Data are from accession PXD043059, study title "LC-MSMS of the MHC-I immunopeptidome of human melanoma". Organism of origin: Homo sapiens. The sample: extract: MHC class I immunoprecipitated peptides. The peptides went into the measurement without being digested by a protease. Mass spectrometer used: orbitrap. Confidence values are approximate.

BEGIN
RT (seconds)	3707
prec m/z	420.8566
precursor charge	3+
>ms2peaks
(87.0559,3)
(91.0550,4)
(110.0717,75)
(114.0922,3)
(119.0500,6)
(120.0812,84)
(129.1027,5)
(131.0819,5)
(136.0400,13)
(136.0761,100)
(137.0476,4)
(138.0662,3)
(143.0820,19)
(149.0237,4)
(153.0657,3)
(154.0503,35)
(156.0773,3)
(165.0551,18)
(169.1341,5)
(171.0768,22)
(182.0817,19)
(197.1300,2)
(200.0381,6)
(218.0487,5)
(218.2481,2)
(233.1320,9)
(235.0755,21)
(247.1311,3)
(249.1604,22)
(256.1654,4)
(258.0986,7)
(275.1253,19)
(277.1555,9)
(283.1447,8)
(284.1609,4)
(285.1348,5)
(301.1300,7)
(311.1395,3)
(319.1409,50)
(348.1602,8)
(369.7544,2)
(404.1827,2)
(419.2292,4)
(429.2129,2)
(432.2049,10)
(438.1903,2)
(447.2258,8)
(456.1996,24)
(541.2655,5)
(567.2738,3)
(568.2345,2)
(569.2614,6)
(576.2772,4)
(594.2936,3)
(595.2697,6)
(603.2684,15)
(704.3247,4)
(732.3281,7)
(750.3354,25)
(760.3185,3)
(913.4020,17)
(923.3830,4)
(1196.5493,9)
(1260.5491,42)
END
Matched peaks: y1 +Y at 182.0817, y2 +H at 319.1409, y3 +H at 456.1996, y4 +F at 603.2684, y5 +F at 750.3354, y6 +Y at 913.4020, b2 +SM(+15.99) at 235.0755, b3 +I at 348.1602, y2-18 at 301.1300, y3-18 at 438.1903, b2-64 at 171.0768, b3-64 at 284.1609, b4-64 at 447.2258, b5-64 at 594.2936, precursor at 1260.5491, internal HH-28 at 247.1311, internal IY-28 at 249.1604, internal HH at 275.1253, internal IY at 277.1555, internal YF-28 at 283.1447, internal FH at 285.1348, internal YF at 311.1395, internal FFH at 432.2049, internal FFHH at 569.2614, internal YFFH at 595.2697, H immonium at 110.0717, F immonium at 120.0812, Y immonium at 136.0761
Top candidate: SM(+15.99)IYFFHHY [secure, 99%]
Modifications: oxidation on M2
Chemical formula: C62H77N13O14S
Monoisotopic mass: 1259.5434 Da
Precursor error: +3.6 ppm
Explained intensity: 73%
Backbone bonds with an ion: 7 of 8
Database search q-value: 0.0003
From protein: Membralin (TMEM259, Q4ZIN3)
Protein positions: 441-449
Protein's organism: Homo sapiens